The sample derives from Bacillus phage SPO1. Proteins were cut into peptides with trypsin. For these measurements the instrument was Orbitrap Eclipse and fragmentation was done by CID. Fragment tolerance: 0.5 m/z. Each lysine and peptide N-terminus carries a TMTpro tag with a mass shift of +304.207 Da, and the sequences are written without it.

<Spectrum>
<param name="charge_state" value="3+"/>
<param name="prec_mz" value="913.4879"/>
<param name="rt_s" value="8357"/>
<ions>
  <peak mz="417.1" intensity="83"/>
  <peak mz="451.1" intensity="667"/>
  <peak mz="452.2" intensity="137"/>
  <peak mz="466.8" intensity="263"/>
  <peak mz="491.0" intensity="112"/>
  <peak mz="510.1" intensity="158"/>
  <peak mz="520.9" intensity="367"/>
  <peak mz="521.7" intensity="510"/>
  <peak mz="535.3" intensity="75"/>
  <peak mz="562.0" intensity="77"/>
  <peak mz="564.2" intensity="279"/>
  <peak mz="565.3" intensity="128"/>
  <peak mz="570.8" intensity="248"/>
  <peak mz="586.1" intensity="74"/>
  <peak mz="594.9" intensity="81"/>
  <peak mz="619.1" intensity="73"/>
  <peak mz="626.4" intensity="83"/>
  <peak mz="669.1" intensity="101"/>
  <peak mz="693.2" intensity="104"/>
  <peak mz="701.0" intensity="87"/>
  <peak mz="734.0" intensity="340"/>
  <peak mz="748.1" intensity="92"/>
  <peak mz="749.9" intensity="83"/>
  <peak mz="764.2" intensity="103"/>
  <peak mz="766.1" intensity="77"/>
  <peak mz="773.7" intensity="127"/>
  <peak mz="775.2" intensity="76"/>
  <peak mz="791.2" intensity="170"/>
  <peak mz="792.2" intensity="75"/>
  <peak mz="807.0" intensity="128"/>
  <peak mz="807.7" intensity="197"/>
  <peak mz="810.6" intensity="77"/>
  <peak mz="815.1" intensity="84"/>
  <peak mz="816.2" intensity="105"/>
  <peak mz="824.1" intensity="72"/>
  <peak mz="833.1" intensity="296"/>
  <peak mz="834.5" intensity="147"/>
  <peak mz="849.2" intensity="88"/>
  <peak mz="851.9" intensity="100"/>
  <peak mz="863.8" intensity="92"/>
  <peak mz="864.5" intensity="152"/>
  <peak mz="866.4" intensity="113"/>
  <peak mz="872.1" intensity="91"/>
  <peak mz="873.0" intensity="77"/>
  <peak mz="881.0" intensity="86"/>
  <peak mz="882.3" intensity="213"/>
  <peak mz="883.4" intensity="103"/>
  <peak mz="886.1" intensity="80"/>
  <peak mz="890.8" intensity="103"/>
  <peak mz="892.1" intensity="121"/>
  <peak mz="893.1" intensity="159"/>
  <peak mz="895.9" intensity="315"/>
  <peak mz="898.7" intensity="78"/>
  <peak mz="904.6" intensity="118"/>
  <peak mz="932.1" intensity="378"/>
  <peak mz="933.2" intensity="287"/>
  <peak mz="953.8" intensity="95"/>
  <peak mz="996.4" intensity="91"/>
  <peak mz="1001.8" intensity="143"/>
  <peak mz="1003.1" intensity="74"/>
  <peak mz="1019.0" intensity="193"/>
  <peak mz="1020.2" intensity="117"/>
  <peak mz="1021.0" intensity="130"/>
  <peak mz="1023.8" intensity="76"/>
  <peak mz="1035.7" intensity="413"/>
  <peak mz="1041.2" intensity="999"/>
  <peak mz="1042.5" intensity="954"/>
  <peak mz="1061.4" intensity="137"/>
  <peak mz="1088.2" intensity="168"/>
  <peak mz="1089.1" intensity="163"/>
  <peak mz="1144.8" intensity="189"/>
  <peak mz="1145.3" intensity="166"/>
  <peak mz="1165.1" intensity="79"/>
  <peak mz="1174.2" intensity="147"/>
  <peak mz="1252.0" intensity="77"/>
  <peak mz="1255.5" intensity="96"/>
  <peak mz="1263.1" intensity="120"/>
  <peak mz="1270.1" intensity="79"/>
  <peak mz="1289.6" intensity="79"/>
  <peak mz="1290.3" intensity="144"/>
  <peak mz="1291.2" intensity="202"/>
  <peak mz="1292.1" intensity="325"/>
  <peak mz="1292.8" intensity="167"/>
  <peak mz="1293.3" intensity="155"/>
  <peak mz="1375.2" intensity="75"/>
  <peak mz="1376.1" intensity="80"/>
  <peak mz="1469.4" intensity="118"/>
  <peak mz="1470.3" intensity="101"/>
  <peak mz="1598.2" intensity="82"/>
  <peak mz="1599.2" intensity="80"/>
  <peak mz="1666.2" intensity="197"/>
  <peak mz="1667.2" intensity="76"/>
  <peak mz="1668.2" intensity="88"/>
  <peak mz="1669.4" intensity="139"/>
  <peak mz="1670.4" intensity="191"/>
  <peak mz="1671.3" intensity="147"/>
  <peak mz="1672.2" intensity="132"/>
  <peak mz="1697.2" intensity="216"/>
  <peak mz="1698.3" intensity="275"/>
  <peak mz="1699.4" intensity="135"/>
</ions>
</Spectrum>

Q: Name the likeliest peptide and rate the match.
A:
  SVAGDVVSSTFDEVPENHIK (confidence 0.99)

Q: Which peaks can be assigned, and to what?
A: y1 at 451.1, y1 M+1 at 452.2, b2 at 491.0, y6++ at 520.9, b3 at 562.0, y2 at 564.2, y2 M+1 at 565.3, y7++ at 570.8, b4 at 619.1, y3 at 701.0, b5 at 734.0, y18+++ at 749.9, y10++ at 766.1, y4 or b6-H2O at 815.1, b6 at 833.1, b14++ at 849.2, b7 at 932.1, b7 M+1 at 933.2, y15++ at 1003.1, y6 at 1041.2, b19++ at 1144.8, y19++ at 1174.2, b12 at 1469.4, b12 M+1 at 1470.3

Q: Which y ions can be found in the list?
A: y1, y2, y3, y6, y7, y10, y15, y18 and y19.

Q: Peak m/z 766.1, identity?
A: The ion observed at m/z 766.1 is y10++. It represents the last 10 residues (FDEVPENHIK), charge 2+.

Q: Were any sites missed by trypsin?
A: Count: 0.